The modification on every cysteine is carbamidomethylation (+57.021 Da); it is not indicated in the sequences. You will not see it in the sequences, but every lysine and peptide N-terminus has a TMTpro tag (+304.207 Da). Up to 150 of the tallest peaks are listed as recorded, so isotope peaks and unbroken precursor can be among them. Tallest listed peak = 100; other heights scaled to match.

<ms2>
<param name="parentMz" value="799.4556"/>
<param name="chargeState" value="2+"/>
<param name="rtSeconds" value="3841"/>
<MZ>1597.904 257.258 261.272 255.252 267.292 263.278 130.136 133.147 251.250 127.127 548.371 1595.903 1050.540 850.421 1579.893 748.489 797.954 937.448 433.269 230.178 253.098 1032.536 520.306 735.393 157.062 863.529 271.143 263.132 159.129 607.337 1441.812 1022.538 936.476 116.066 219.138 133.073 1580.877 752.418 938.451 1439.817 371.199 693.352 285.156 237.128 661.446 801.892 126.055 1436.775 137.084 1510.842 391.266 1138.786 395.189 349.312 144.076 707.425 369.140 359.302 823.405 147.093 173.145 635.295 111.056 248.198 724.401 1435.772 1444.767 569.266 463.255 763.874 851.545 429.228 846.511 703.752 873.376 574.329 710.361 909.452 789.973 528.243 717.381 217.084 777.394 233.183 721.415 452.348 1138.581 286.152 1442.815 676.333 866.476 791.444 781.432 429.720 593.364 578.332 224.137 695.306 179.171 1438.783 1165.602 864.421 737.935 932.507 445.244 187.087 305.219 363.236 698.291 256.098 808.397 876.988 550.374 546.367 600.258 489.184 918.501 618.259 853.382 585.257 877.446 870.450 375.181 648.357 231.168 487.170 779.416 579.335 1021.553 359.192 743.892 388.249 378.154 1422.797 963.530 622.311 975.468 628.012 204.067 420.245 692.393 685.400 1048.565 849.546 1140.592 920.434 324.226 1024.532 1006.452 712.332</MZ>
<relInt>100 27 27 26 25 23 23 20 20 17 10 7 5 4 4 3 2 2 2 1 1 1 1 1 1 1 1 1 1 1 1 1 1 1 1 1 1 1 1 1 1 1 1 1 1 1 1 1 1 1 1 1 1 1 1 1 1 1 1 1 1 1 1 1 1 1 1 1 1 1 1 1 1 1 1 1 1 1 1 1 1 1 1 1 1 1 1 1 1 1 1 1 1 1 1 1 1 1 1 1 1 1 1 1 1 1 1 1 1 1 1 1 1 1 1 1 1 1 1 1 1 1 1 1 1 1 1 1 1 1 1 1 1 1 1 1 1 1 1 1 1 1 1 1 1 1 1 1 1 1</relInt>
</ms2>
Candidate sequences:
- QSSQDSLPK (prob. 90%)
Calculated mass: 1596.8968 Da; Error: -0.1 ppm; Explained intensity: 49%; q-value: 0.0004; Measured neutral mass: 1596.897 Da; Order not shown by the fragments: P8-K9
Peaks accounted for:
1597.904 p
130.136 reporter ion
133.147 reporter ion
127.127 reporter ion
548.371 y2
1050.540 b7
850.421 b5
748.489 y4
937.448 b6
433.269 b1
1032.536 b7-H2O
520.306 b2
735.393 b4
863.529 y5
607.337 b3
1022.538 a7
938.451 b6 isotope
661.446 y3
909.452 a6
717.381 b4-H2O
920.434 b6-NH3

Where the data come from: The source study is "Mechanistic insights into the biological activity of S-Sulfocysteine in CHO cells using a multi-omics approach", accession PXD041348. Biological source: Cricetulus griseus. Recorded for this sample: run type: fraction series; strain: CHO-K1 GS; material: cells; extract: tryptic peptides, high pH reversed-phase fraction; fraction: fraction 2. The peptides result from digestion with trypsin. Instrument | timsTOF Pro.